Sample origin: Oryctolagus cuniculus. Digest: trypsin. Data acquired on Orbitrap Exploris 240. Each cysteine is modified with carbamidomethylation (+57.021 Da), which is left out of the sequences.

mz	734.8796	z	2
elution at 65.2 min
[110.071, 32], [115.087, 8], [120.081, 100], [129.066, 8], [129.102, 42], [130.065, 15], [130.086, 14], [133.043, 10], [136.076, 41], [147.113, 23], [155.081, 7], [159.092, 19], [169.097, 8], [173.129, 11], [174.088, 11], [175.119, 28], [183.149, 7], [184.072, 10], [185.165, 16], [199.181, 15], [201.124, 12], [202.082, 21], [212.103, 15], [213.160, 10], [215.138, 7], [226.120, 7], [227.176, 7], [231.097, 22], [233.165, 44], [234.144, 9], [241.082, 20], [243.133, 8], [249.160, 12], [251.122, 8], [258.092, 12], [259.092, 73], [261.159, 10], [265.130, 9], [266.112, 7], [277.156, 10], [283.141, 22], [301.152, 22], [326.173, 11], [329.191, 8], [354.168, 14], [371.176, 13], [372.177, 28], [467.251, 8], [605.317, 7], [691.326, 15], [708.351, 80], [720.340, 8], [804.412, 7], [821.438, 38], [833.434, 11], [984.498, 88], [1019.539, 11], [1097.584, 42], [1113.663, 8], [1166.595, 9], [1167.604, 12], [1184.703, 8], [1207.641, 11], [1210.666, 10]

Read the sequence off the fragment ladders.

The neutral mass calculated from the precursor m/z 734.8796 and charge 2+ is 1467.745 Da.

y ladder from the C-terminus, baseline water + proton = 19.018:
y1 175.119: +156.101 = R
y 708.351: +533.232 = residues left unassigned
y 821.438: +113.087 = L/I
y 984.498: +163.060 = Y
y 1097.584: +113.086 = L/I
y 1210.666: +113.082 = L/I
Delta mass, final y ion to intact peptide (MH+): 258.09 = a mass that would fit E + E

The b series is read from the N-terminus and starts from a proton (1.007):
b2 259.092: +258.085 = a mass that would fit E + E
b3 372.177: +113.085 = L/I

What the steps support is [258.085 Da]LLYL[533.232 Da]R; they leave the rest open. Leu and Ile weigh the same, so both are written L.

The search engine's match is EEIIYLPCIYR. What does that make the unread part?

Gap 258.085 -> EE (258.085)
Gap 533.232 -> PC[Carbamidomethyl]IY (533.231)
Its calculated mass is 1467.743 Da, and the precursor gives 1467.745.

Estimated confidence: near certain
Peak identities:
133.043 → C(cam) immonium
136.076 → Y immonium
175.119 → y1
199.181 → internal II-CO
215.138 → internal EI-CO
227.176 → internal II
231.097 → a2
241.082 → b2-H2O
243.133 → internal EI
249.160 → internal IY-CO
258.092 → internal PC
259.092 → b2
277.156 → internal IY
354.168 → b3-H2O
371.176 → internal LPC
372.177 → b3
467.251 → b4-H2O
691.326 → y5-NH3
708.351 → y5
804.412 → y6-NH3
821.438 → y6
984.498 → y7
1097.584 → y8
1210.666 → y9
Apparently also in the isolation window: NSVFSVLDEEISK/2 at m/z 733.87, with y1 147.113, b2 202.082, y2 234.144, b3 301.152, y5 605.317, y6 720.340, y10 1166.595